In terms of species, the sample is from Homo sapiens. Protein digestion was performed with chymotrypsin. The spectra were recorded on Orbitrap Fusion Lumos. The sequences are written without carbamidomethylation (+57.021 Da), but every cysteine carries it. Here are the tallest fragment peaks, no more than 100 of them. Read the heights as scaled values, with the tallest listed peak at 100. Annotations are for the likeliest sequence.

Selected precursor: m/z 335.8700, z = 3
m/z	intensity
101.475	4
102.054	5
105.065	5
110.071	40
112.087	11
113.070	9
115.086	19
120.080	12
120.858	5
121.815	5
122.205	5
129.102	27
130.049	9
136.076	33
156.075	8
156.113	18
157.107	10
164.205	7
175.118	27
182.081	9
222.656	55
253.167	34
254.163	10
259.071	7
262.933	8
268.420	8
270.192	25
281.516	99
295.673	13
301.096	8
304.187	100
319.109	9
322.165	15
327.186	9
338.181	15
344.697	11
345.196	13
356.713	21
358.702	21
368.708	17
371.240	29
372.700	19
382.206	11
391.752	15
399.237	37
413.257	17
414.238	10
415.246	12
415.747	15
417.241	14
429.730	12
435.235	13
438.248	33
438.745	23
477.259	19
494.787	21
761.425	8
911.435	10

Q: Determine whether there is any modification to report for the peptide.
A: No, none.

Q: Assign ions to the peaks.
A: 182.081 [y1]; 338.181 [y2]; 304.187 [y4(2+)]; 368.708 [y5(2+)]; 270.192 [b2]; 399.237 [b3]; 477.259 [y3-17]; 295.673 [y4-17(2+)]; 438.248 [y6-17(2+)]; 253.167 [b2-17]; 382.206 [b3-17]; 371.240 [a3]; 102.054 [imm E]; 112.087 [imm R-17]; 136.076 [imm Y]

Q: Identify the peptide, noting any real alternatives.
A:
1. LREIRRY | 95%

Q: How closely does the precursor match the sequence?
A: The calculated m/z equals 335.8699; accordingly, the error equals +0.2 ppm.

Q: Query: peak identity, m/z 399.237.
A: m/z: 399.237 | Ion: b3 | Description: the first 3 residues (LRE), charge 1+